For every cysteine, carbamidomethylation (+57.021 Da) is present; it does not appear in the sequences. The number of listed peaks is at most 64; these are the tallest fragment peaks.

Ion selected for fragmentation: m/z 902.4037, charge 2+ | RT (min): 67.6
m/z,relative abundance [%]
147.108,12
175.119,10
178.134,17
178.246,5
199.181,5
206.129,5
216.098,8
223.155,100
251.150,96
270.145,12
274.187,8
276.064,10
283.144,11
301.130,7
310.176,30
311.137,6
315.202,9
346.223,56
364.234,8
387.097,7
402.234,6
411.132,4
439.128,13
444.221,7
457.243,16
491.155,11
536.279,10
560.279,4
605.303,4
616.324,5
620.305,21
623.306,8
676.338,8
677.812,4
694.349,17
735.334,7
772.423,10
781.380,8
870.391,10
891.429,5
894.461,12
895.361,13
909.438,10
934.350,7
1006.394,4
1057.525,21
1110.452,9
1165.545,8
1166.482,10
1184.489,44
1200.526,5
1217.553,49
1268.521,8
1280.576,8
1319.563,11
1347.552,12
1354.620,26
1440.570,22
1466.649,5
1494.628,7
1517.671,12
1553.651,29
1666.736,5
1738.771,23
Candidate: HLLGDSASQCDYFYK
Assignment confidence: 99%
Other candidates: none in contention
Formula: C80H114N20O26S
Share of listed intensity explained: 66%
Bonds covered: 12 of 14
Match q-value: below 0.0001
From protein: Cytochrome c oxidase subunit (g.17823, A0A1B6GZV4)
Location: 87-101
Neutral mass: 1802.793 Da
Stretches of unproven order: G4-D5, Y14-K15
Fragment matches:
ion	m/z
a2	223.155
b2	251.150
b3-H2O	346.223
b11	1184.489
y2	310.176
y13	1553.651
y12	1440.570
y4	620.305
b7	694.349
y3	457.243
y6	895.361
int. CDY	439.128
b12	1347.552
a12	1319.563
int. SQCD	491.155
int. YF-CO	283.144
b5	536.279
b9	909.438
int. CD	276.064
b11-H2O	1166.482
y8	1110.452
b8	781.380
b6	623.306
b3	364.234
b7-H2O	676.338
int. SQ	216.098
y10	1268.521
b13	1494.628
y5	735.334
int. YF	311.137
b9-H2O	891.429
y14	1666.736
b6-H2O	605.303
y7-NH3	1006.394

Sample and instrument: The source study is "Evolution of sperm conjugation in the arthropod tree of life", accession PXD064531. Sample conditions: organism: Cuerna striata; material: spermatostyles (pooled from several males); extract: SDS-PAGE gel slice, in-gel tryptic digest; fraction: gel slice 2. The digestion used trypsin. Instrument used: Orbitrap Fusion Lumos.